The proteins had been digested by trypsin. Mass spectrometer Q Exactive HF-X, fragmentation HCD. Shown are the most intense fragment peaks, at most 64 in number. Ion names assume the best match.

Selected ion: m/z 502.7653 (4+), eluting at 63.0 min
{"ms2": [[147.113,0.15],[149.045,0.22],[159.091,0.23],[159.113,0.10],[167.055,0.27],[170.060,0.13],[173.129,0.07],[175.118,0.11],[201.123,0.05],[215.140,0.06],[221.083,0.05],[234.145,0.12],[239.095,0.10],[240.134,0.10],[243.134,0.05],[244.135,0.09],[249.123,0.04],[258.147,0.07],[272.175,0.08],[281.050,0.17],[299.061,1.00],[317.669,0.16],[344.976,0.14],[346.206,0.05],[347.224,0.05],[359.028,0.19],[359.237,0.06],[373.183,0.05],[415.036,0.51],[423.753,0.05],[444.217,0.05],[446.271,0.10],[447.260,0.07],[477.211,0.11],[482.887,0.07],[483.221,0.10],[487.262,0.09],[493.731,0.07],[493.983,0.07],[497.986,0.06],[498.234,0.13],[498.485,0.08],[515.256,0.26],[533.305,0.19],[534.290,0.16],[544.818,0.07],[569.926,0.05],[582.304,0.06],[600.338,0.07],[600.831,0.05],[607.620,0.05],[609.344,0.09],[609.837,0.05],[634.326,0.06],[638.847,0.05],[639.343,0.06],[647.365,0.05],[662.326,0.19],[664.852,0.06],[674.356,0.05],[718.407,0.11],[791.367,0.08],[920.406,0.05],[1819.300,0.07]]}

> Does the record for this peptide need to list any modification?
No, none.

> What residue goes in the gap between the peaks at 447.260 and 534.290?
The peaks are 87.030 apart, matching serine (S) with residue mass 87.032.

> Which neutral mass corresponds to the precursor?
Subtract 1.00728 from the m/z and multiply the result by 4: 2007.032 Da.

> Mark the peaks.
147.113 y1, 346.206 y3, 447.260 y4, 534.290 y5, 647.365 y6, 718.407 y7, 423.753 y8++, 544.818 y10++, 609.344 y11++, 373.183 b3, 444.217 b4, 515.256 b5, 662.326 b6, 791.367 b7, 920.406 b8, 258.147 y2-NH3, 600.338 y11-H2O++, 600.831 y11-NH3++, 664.852 y12-H2O++, 498.234 b5-NH3, 249.123 b5-H2O++, 487.262 a5, 634.326 a6

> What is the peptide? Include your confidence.
SERAAFEELEKALSTAQK (high, 99%)

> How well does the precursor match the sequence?
The calculated m/z is 502.7641, so the error is +2.4 ppm.

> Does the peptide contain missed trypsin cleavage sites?
The chain stayed uncut after R3 and K11, which makes 2.

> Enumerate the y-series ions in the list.
y1, y3, y4, y5, y6, y7, y8, y10 and y11.

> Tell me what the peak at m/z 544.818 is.
m/z 544.818 is due to y10++, that is, the last 10 residues (LEKALSTAQK), charge 2+.